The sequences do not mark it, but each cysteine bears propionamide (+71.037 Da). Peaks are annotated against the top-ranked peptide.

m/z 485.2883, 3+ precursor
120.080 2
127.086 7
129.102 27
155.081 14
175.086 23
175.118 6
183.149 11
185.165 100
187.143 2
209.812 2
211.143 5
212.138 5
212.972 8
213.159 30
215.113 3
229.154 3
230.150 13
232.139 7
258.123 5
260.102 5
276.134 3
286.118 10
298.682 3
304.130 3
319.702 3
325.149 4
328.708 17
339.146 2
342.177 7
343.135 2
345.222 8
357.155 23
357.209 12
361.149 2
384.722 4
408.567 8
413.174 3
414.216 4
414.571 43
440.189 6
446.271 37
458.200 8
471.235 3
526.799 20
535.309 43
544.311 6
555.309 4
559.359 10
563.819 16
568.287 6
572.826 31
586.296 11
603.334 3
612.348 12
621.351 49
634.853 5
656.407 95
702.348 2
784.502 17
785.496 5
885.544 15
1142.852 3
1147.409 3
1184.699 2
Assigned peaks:
* 127.086 = internal PG-CO
* 155.081 = internal PG
* 175.118 = y1
* 183.149 = internal PI-CO
* 185.165 = a2
* 211.143 = internal PI
* 212.138 = internal TK-H2O
* 213.159 = b2
* 215.113 = y2-NH3
* 230.150 = internal TK
* 232.139 = y2
* 260.102 = internal GW(ox)
* 276.134 = internal W(ox)T-CO
* 286.118 = internal W(ox)T-H2O
* 304.130 = internal W(ox)T
* 319.702 = y6-H2O(2+)
* 328.708 = y6(2+)
* 345.222 = y3
* 357.155 = internal PGW(ox)
* 361.149 = internal GW(ox)T
* 414.571 = y11(3+)
* 446.271 = y4
* 458.200 = internal PGW(ox)T
* 535.309 = y9-H2O(2+)
* 544.311 = y9(2+)
* 559.359 = y5
* 563.819 = y10-H2O(2+)
* 572.826 = y10(2+)
* 586.296 = internal PGW(ox)TK
* 612.348 = y11-H2O(2+)
* 621.351 = y11(2+)
* 656.407 = y6
* 784.502 = y7
* 885.544 = y8
Best candidate: LVPGW(ox)TKPITIGR, 0.90
PTMs: oxidation on W5
Calculated monoisotopic mass: 1452.8453 Da
Precursor mass error: -1.5 ppm
Bonds covered: 11 of 12

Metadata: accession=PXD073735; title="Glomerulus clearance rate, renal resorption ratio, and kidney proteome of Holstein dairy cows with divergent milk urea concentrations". The sample was sourced from Bos taurus. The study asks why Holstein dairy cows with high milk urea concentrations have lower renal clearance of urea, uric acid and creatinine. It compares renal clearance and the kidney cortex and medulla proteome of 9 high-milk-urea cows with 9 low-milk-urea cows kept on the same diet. Sample details: strain: German Holstein; material: kidney cortex and medulla; medium: total mixed ration, 15% crude protein. Protease: trypsin. Source instrument: Q Exactive HF.